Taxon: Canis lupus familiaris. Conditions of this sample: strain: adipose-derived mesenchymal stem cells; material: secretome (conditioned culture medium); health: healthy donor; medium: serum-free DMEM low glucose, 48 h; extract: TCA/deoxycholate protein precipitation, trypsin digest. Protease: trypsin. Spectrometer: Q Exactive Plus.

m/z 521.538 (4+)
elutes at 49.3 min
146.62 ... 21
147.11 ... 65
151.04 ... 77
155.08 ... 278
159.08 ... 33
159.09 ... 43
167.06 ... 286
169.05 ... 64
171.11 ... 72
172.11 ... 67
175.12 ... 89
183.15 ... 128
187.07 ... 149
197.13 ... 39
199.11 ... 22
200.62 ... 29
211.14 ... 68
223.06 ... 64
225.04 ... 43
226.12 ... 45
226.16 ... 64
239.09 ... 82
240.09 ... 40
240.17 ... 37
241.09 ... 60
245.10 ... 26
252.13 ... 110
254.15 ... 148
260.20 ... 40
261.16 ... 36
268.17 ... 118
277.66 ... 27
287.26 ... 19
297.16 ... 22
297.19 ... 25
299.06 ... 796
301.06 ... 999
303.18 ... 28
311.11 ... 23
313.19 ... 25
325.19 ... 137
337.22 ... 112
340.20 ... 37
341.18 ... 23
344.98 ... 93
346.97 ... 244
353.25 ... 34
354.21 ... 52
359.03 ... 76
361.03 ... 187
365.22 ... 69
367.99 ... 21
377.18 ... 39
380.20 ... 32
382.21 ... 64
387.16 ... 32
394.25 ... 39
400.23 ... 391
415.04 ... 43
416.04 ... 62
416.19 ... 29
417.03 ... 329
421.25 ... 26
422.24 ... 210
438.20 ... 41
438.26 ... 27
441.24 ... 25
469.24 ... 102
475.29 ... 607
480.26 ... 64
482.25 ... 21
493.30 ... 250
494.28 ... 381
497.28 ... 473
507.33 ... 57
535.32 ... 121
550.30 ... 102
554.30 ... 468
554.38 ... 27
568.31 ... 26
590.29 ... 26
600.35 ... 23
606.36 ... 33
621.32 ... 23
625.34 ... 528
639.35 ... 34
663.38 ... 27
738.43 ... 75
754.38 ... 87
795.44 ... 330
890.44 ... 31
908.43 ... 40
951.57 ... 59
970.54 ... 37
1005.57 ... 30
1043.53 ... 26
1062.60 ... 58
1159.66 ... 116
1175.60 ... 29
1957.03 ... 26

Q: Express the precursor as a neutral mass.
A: Neutral mass = 4 × (m/z − 1.00728) = 2082.123 Da.

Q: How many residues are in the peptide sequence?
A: Residue count: 24.

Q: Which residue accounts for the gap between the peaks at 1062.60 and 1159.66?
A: With a residue mass of 97.05, proline (P) matches the gap of 97.06.

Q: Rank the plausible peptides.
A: GLPGVAGSVGEPGPLGIAGPPGAR (near certain)

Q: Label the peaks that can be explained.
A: {"b_2": 171.11, "y_1": 175.12, "y_4 2+": 200.62, "int AGP": 226.12, "a_3": 240.17, "int PGP": 252.13, "int PGV": 254.15, "b_3": 268.17, "y_6 2+": 277.66, "a_4": 297.19, "y_3": 303.18, "b_4": 325.19, "int PGPL": 365.22, "int PGVAG": 382.21, "y_4": 400.23, "int PGPLG": 422.24, "int PGVAGS": 469.24, "y_5-NH3": 480.26, "y_5": 497.28, "int PGPLGI": 535.32, "y_6": 554.30, "y_7": 625.34, "b_8": 639.35, "b_10": 795.44, "y_11": 1005.57, "y_12": 1062.60, "y_13": 1159.66, "b_14": 1175.60}

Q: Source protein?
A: Collagen alpha-2(I) chain (COL1A2, O46392), residues 883 to 906.

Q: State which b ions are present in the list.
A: b2, b3, b4, b8, b10 and b14.

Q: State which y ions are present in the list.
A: y1, y3, y4, y5, y6, y7, y11, y12 and y13.